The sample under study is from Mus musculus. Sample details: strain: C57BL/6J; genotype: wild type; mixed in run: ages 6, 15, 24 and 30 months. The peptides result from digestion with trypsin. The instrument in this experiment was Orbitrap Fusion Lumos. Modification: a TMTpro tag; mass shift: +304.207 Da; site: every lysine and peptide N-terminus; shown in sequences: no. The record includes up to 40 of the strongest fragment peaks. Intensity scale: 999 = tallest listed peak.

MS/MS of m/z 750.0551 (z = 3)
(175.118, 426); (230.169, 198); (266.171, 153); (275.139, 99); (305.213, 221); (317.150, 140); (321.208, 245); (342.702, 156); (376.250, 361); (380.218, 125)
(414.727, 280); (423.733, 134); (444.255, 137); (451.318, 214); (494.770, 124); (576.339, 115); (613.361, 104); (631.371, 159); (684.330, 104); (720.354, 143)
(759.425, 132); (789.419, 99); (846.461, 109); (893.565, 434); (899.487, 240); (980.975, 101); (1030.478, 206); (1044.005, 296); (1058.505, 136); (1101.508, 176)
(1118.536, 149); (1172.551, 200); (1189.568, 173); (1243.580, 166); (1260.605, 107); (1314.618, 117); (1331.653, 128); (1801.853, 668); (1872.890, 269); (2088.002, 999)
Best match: AAPSAGSAAAAAEEEESRLR
Conf.: 99%
Modifications: only the fixed ones
Molecular formula: C86[13C]7H155N27[15N]2O35
Monoisotopic mass: 2247.1416 Da
Precursor error: +0.8 ppm
Matched intensity: 52%
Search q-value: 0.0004
From protein: U3 small nucleolar RNA-associated protein 18 homolog (Utp18, Q5SSI6)
Taxon: Mus musculus
What each peak is:
(175.118, 426) y1; (230.169, 198) ?; (266.171, 153) y4++; (275.139, 99) ?; (305.213, 221) intact tag; (317.150, 140) ?; (321.208, 245) ?; (342.702, 156) ?; (376.250, 361) b1; (380.218, 125) ?
(414.727, 280) ?; (423.733, 134) ?; (444.255, 137) ?; (451.318, 214) ?; (494.770, 124) ?; (576.339, 115) ?; (613.361, 104) b4-H2O; (631.371, 159) b4; (684.330, 104) ?; (720.354, 143) ?
(759.425, 132) b6; (789.419, 99) y6; (846.461, 109) b7; (893.565, 434) ?; (899.487, 240) b8-H2O; (980.975, 101) b18++; (1030.478, 206) y8-NH3; (1044.005, 296) ?; (1058.505, 136) ?; (1101.508, 176) y9-NH3
(1118.536, 149) y9; (1172.551, 200) y10-NH3; (1189.568, 173) y10; (1243.580, 166) y11-NH3; (1260.605, 107) y11; (1314.618, 117) y12-NH3; (1331.653, 128) y12; (1801.853, 668) y18; (1872.890, 269) y19; (2088.002, 999) ?